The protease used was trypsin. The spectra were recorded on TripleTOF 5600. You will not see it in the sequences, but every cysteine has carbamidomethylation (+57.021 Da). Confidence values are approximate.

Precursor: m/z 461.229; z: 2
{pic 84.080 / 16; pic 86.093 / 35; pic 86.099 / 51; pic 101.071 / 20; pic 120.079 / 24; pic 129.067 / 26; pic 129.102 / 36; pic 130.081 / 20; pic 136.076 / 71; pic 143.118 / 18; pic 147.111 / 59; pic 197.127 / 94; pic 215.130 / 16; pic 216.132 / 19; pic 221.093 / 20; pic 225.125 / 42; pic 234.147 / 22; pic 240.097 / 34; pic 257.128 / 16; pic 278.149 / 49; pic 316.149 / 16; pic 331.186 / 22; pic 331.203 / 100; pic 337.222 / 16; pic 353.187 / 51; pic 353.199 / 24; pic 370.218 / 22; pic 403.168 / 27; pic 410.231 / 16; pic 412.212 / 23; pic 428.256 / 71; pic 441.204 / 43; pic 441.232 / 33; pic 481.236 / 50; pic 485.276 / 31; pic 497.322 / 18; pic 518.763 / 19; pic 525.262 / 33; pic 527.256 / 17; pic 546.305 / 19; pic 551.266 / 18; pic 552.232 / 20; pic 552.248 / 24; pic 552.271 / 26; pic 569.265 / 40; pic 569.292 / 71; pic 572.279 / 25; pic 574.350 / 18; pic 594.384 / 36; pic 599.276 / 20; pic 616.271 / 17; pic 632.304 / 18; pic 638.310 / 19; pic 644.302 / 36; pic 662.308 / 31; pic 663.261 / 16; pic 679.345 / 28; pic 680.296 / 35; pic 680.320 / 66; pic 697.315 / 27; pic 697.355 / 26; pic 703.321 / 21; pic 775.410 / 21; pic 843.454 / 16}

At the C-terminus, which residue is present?
Lysine [K].

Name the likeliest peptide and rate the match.
(-17.03)-QIQQYMK
Chance of being right: 0.99

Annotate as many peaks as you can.
84.080 [immonium K-NH3]; 86.099 [immonium L/I]; 101.071 [immonium Q]; 129.102 [y1-H2O]; 136.076 [immonium Y]; 147.111 [y1]; 197.127 [a2]; 225.125 [b2]; 278.149 [y2]; 353.187 [b3]; 441.204 [y3]; 481.236 [b4]; 552.248 [y4-NH3]; 569.265 [y4]; 644.302 [b5]; 680.296 [y5-NH3]; 697.315 [y5]